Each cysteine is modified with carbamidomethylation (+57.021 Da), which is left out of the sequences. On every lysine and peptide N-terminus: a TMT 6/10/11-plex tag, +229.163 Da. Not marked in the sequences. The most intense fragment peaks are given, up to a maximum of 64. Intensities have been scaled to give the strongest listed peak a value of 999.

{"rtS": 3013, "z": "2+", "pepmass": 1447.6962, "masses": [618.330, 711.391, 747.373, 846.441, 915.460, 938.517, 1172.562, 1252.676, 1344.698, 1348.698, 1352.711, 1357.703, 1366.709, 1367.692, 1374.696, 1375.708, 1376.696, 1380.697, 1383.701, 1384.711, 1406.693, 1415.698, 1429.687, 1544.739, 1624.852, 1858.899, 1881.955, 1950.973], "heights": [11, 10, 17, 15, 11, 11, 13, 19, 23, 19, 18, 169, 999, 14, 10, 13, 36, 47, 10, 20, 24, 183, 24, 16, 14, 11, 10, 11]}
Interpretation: ASTEEVS[Phospho]QERSENSIQVSM[Oxidation]TK (90%)
Modifications: phosphorylation on S7 and oxidation on M19
Molecular formula: C109[13C]8H199N30[15N]2O48PS
Mass error: -0.1 ppm
Share of listed intensity explained: 20%
Bond coverage: 8 of 20
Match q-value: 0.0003
Measured neutral mass: 2893.378 Da
Order not fixed by the main ion series: A1-E4, Q8-E9, R10-E12, N13-I15, Q16-V17, S18-K21
Explained peaks:
mz,ion
711.391,y4
938.517,y6
1252.676,y9
1624.852,y12
1881.955,y14
618.330,b4
747.373,b5
846.441,b6
1950.973,y15-H3PO4
915.460,b7-H3PO4
1172.562,b9-H3PO4
1415.698,b11-H3PO4
1544.739,b12-H3PO4
1858.899,b15-H3PO4

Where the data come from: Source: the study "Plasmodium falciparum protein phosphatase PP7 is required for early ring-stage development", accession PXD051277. The biological source of the sample is Plasmodium falciparum 3D7. Recorded for this sample: strain: 3D7 DiCre PP7-HA:loxP; material: schizonts (saponin-lysed parasite pellet); medium: RPMI 1640 with Albumax II in human erythrocytes; extract: SMOAC phosphopeptide enrichment, basic reversed-phase fractionation; tmt channels: vehicle (DMSO) vs rapamycin-induced PP7 disruption, 5 each; fraction: fraction 4. Proteins were subjected to digestion with trypsin. Which instrument and fragmentation? Orbitrap Eclipse and CID.